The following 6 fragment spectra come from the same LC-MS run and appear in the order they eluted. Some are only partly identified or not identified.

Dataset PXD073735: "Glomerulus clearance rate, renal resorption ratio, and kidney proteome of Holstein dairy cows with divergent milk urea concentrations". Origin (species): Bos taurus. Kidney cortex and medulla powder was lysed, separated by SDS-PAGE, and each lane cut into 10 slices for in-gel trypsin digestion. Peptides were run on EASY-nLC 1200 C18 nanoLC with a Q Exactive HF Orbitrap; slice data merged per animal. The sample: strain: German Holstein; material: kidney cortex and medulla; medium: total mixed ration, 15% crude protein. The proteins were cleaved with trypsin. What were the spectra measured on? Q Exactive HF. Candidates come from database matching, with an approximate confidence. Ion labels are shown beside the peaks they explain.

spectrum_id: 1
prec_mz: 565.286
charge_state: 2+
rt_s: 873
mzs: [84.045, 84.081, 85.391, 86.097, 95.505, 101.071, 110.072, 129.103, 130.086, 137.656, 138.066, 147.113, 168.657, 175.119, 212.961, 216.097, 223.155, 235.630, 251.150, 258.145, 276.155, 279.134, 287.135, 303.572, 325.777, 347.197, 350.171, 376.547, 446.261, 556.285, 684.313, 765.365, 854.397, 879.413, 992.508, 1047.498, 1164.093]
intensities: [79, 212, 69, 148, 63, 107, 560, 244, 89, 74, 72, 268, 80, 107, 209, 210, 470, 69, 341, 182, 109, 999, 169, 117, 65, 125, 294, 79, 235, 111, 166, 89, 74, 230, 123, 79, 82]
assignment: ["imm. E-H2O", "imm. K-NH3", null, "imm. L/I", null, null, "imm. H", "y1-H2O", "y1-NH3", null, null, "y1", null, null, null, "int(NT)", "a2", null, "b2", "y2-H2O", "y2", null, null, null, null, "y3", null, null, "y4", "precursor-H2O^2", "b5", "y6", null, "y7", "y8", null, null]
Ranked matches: {"HINTW(+31.99)VAEK": 0.85}

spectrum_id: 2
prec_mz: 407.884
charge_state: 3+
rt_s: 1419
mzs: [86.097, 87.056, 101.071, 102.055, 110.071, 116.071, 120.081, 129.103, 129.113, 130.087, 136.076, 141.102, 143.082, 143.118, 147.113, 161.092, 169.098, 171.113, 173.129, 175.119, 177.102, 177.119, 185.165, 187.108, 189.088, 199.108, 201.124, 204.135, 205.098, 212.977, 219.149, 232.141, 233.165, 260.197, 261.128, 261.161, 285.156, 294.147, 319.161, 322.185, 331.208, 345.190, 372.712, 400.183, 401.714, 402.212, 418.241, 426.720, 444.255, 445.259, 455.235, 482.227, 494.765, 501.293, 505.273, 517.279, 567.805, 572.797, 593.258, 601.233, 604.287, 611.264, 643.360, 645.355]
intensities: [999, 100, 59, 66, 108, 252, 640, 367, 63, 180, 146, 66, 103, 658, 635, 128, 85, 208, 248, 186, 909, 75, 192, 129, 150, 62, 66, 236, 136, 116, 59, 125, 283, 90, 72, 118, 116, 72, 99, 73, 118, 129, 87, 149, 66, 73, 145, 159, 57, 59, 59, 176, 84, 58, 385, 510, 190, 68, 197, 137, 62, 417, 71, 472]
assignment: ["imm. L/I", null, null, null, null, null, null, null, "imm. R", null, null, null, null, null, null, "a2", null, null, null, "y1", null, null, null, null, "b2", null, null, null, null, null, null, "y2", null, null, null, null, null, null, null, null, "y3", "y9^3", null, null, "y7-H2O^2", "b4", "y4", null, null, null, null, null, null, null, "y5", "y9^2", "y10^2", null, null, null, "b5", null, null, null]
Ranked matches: {"STGRW(+15.99)ISSVGR": 0.75}

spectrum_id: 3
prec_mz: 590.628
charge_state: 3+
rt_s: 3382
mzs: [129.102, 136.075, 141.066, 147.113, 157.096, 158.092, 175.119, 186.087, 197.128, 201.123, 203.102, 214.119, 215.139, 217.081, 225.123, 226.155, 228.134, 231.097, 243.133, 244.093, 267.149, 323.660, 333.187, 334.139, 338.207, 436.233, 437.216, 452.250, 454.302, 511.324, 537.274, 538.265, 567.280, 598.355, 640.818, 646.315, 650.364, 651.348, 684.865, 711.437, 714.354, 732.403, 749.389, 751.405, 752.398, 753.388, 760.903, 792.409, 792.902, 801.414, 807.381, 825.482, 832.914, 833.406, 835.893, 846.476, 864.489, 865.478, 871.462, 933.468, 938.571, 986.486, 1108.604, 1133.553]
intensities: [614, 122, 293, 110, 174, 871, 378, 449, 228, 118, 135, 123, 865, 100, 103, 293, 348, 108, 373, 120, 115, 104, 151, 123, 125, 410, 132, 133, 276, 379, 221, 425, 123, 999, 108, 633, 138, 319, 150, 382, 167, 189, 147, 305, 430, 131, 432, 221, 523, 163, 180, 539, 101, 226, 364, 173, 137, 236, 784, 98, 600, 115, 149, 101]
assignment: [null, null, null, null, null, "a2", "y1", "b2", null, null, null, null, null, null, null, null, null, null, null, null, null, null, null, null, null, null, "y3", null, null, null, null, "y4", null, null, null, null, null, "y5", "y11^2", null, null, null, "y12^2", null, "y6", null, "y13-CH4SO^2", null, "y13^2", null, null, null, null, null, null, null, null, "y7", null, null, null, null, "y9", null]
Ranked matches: {"NASEM(+15.99)IDKLTLTFN(+0.98)R": 0.95}

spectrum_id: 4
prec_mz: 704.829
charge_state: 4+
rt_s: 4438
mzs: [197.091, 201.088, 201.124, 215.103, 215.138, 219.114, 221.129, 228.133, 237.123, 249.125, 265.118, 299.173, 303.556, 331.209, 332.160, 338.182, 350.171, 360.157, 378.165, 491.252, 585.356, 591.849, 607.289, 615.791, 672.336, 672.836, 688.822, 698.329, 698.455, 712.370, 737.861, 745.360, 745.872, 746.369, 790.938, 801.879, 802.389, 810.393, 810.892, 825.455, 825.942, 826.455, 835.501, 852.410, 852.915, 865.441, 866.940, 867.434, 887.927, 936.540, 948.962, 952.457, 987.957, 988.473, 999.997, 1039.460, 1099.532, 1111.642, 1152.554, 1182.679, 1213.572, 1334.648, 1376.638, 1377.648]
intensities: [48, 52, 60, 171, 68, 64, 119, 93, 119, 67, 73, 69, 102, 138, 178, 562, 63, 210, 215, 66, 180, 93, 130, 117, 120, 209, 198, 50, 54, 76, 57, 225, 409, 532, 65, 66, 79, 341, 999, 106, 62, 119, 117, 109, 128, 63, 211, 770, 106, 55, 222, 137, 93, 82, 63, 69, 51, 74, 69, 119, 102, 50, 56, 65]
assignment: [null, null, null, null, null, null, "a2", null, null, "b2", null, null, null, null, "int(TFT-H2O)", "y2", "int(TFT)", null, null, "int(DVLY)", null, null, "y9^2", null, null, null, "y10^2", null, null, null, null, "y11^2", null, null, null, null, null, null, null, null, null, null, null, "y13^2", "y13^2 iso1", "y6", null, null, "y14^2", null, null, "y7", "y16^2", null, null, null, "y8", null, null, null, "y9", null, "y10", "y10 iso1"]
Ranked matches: {"FTFTQSEAEADVLYNFSHFKDYR via the M+1 peak": 0.95}

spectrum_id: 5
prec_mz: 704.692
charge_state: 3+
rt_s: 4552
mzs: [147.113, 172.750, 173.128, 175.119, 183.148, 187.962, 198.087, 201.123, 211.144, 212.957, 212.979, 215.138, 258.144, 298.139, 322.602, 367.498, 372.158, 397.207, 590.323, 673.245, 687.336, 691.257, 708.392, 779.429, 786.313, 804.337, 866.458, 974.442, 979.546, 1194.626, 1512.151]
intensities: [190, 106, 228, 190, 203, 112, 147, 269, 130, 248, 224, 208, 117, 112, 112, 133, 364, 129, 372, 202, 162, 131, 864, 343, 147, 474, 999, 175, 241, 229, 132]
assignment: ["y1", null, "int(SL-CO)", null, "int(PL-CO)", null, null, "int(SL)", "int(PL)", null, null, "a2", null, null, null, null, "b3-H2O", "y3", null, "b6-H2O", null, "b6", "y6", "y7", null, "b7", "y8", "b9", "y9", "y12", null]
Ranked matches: {"ELM(+15.99)GEDILGASLSAPLTSYK via the M+1 peak": 0.99}

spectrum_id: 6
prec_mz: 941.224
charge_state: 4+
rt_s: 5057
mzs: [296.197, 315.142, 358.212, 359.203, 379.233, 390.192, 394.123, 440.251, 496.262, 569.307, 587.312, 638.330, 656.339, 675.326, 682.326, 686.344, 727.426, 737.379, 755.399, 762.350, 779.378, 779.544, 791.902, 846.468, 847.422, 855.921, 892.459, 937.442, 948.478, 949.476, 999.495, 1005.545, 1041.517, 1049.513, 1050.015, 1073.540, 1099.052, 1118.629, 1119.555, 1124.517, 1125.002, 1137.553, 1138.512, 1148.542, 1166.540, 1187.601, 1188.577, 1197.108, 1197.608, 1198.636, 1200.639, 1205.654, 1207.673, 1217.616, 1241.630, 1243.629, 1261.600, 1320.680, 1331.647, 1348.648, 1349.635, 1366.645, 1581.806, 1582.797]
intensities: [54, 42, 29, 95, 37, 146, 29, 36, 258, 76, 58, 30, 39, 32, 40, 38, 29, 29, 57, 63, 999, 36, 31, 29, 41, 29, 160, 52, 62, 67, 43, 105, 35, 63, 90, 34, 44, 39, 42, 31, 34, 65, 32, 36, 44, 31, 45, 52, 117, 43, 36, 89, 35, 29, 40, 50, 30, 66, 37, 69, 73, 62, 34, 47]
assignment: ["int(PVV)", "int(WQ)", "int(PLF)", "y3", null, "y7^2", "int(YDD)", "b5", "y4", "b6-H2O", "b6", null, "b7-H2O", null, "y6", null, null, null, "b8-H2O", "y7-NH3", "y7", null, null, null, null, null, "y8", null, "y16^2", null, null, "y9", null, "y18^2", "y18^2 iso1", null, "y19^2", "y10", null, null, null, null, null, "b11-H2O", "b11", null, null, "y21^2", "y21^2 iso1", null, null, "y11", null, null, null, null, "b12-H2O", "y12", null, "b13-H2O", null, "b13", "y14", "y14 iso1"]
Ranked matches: {"AGTPLFSVYDDLSPVVTTWQNFDSLLIPADHPSR via the M+3 peak": 0.90, "AGTPLFSVYDDLSPVVTTWQN(+0.98)FDSLLIPADHPSR via the M+2 peak": 0.05}
A deamidated peptide is hard to tell from a heavier isotope of the unmodified one.